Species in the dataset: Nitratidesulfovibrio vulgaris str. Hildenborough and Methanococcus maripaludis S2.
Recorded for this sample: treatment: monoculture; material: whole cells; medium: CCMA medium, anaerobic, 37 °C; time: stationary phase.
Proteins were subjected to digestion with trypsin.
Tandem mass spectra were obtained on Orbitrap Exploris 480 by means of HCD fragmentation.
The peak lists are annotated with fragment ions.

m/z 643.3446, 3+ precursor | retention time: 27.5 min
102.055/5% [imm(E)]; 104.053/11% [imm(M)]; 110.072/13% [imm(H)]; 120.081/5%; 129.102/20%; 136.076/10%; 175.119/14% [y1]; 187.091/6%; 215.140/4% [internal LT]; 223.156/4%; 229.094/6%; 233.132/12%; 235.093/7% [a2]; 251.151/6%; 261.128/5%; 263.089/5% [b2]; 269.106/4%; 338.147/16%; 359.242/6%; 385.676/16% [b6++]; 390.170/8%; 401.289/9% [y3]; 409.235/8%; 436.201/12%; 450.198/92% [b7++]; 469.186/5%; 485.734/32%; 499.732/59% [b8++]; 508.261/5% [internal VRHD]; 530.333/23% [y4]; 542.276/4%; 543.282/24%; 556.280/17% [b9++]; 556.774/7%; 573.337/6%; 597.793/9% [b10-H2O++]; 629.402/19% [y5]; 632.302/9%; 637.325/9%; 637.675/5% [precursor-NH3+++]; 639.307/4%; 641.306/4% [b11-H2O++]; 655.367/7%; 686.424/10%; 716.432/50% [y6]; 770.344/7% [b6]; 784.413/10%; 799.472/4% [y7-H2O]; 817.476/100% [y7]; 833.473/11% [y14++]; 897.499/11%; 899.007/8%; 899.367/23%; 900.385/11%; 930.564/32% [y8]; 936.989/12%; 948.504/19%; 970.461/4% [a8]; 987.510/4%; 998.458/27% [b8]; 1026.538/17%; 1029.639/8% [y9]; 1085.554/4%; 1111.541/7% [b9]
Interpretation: MMVRHDEVLTSVELIR
How sure: confident, 99%
Precursor error: +5.2 ppm
Matched intensity: 61%
Bonds covered: 10 of 15
Protein match: Energy conserving hydrogenase A large subunit (ehaO, Q6LX90)
Protein positions: 251-266
Taxon: Methanococcus maripaludis
Order taken from the database: V3-D6
Further peaks fit a co-eluting peptide: M[Oxidation]IELEVFPHR, 2+, precursor 643.84. Ions: 261.128: b2 | 390.170: b3 | 632.302: b5 | 655.367: y5 | 784.413: y6 | 897.499: y7 | 1026.538: y8